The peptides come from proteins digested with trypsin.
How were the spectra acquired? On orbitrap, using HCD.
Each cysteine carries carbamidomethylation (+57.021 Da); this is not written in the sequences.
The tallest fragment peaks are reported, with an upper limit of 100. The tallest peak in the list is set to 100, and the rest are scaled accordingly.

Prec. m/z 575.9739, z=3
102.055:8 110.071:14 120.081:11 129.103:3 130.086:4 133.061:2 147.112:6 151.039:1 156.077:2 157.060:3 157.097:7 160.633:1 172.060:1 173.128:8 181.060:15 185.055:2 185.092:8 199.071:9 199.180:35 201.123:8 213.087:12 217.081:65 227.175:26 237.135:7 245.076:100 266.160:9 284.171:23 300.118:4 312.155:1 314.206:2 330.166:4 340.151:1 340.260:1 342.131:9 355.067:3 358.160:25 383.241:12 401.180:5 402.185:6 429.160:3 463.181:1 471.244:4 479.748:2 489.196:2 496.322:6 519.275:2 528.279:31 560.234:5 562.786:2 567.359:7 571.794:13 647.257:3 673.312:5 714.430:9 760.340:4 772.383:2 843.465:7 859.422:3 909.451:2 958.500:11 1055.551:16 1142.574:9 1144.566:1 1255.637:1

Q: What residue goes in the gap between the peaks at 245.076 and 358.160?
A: Measured gap 113.084 versus residue mass 113.084: a match to leucine or isoleucine (L/I).

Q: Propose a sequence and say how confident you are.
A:
1. DELLLSPDEFAIVHK: firm, 99%

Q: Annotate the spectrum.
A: b2 = 245.08 | a2 = 217.08 | int LL-CO = 199.18 | y9²⁺ = 528.28 | int LL = 227.18 | b3 = 358.16 | y2 = 284.17 | y9 = 1055.55 | immonium H = 110.07 | y10²⁺ = 571.79 | y3 = 383.24 | int PD = 213.09 | y8 = 958.50 | immonium F = 120.08 | int PDE = 342.13 | y2-H2O = 266.16 | y10 = 1142.57 | y6 = 714.43 | int LS = 201.12 | int SP = 185.09 | int LS-CO = 173.13 | immonium E = 102.06 | y5 = 567.36 | y7 = 843.47 | int VH = 237.14 | int SP-CO = 157.10 | y1 = 147.11 | y4 = 496.32 | int PDEFA = 560.23 | y1-NH3 = 130.09 | a3 = 330.17 | b4 = 471.24 | int SPD = 300.12 | int SPDE = 429.16 | y1-H2O = 129.10 | int LLS = 314.21 | y10-H2O²⁺ = 562.79 | int PDEF = 489.20 | y9-H2O²⁺ = 519.28 | y8²⁺ = 479.75 | int LLL = 340.26 | b3-H2O = 340.15 | int DEFA = 463.18

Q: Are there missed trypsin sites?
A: No missed sites.

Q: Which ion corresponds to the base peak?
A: m/z 245.076 is identified as b2, representing the first 2 residues (DE), charge 1+.

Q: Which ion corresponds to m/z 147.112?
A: That peak, m/z 147.112, is y1: the last residue (K), charge 1+.

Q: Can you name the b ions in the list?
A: b2, b3 and b4.